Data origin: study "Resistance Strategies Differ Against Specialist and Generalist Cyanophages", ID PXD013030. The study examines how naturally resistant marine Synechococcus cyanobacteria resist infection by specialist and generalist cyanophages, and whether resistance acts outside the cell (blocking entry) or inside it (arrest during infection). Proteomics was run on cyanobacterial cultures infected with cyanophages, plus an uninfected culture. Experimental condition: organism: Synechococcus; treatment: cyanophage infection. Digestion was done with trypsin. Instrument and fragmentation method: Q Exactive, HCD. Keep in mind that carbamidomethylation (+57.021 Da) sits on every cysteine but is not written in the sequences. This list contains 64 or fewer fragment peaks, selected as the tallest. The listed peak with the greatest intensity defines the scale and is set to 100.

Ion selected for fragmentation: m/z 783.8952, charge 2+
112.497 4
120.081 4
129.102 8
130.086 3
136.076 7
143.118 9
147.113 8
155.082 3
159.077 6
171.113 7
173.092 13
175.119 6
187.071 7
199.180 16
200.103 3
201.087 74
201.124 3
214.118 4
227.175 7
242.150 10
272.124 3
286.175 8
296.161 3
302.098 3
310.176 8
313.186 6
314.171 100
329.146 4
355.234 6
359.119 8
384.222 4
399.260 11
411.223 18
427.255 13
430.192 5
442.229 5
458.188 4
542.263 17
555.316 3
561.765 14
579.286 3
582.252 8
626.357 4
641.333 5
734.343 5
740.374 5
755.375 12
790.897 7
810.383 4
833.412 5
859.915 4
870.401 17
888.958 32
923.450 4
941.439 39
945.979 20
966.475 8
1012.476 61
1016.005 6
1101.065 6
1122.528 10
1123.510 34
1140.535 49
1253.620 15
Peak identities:
147.113,y1
310.176,y2
411.223,y3
542.263,y4
641.333,y5
755.375,y6
870.401,y7
941.439,y8
1012.476,y9
1140.535,y10
1253.620,y11
201.087,b2
314.171,b3
427.255,b4
555.316,b5
626.357,b6
129.102,y1-H2O
130.086,y1-NH3
1122.528,y10-H2O
1123.510,y10-NH3
561.765,y10-H2O 2+
296.161,b3-H2O
173.092,a2
286.175,a3
399.260,a4
159.077,internal AD-CO
187.071,internal AD
199.180,internal LI-CO
200.103,internal QA
214.118,internal NV
227.175,internal LI
242.150,internal IQ
313.186,internal IQA
329.146,internal DNV
355.234,internal LIQ
384.222,internal IQAA
136.076,Imm-Y
Best match: AELIQAADNVMTYK
Estimated confidence: 99%
Modifications: none
Calculated mass: 1565.7759 Da
Precursor mass error: -0.1 ppm
Bonds covered: 12 of 13
Observed mass: 1565.776 Da
Peptide ends: one end was not made by the enzyme
Order taken from the database: A1-E2